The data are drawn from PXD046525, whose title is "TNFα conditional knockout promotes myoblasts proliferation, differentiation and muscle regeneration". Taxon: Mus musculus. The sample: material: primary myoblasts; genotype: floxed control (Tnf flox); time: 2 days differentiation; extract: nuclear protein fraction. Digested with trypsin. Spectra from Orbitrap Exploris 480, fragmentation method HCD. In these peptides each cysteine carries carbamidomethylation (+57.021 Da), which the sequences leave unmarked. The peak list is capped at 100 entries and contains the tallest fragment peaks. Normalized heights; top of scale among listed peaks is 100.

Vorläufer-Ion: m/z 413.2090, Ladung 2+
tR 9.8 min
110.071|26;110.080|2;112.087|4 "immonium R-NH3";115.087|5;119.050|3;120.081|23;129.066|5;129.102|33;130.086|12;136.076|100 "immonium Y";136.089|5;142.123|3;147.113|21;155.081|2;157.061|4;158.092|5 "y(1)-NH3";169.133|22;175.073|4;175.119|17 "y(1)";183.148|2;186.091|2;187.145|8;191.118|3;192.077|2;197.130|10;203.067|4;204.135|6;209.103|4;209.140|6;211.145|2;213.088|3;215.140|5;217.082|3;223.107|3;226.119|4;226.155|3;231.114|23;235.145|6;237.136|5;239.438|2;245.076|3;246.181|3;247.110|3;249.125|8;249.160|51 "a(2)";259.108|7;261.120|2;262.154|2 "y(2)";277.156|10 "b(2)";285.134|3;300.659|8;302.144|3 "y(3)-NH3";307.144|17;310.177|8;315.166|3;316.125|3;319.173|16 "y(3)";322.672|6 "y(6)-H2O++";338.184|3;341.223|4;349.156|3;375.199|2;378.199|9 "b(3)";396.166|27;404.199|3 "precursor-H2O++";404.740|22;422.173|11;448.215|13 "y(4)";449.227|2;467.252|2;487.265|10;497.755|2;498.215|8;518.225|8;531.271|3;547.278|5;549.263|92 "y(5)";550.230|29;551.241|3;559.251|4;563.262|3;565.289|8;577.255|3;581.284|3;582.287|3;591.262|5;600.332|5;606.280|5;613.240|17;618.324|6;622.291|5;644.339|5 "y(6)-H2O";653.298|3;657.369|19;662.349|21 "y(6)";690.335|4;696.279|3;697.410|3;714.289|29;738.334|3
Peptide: YLTEGSR
Probability: 99%
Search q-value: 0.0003
Order not fixed by the main ion series: none